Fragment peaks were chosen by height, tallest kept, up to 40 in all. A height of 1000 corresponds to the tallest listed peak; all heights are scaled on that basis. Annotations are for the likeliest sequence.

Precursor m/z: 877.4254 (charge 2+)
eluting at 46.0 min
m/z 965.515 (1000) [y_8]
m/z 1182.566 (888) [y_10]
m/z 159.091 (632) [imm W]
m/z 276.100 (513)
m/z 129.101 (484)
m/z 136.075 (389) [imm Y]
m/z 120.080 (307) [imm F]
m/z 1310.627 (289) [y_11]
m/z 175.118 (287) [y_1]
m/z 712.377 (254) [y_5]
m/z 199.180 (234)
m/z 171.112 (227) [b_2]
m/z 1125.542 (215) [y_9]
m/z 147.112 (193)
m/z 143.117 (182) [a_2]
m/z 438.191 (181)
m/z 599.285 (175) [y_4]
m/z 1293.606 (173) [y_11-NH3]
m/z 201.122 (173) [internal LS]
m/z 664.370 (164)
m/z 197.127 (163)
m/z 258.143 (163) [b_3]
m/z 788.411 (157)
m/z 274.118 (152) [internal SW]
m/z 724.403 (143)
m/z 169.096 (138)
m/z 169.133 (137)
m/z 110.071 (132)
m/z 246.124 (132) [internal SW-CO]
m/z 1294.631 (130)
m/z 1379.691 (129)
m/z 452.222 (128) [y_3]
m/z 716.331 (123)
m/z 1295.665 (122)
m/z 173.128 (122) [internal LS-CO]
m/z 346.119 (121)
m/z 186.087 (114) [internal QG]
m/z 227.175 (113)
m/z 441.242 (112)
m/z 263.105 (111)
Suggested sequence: GLSWQGC[Carbamidomethyl]PGVLFYNR (near certain, 99%)
PTMs: carbamidomethylation on C7
Chemical formula: C80H116N22O21S
Calculated mass: 1752.8406 Da
Precursor mass error: -2.5 ppm
Intensity explained: 62%
Backbone bonds with an ion: 10 of 14
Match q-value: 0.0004
Precursor neutral mass: 1752.836 Da

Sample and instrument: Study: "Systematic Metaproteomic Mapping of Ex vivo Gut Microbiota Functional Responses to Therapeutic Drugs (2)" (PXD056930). Sample details: organism: human gut metagenome; material: feces (ex vivo cultured gut microbiota). Digestion was done with trypsin. MS/MS on Orbitrap Exploris 480, fragmentation by HCD.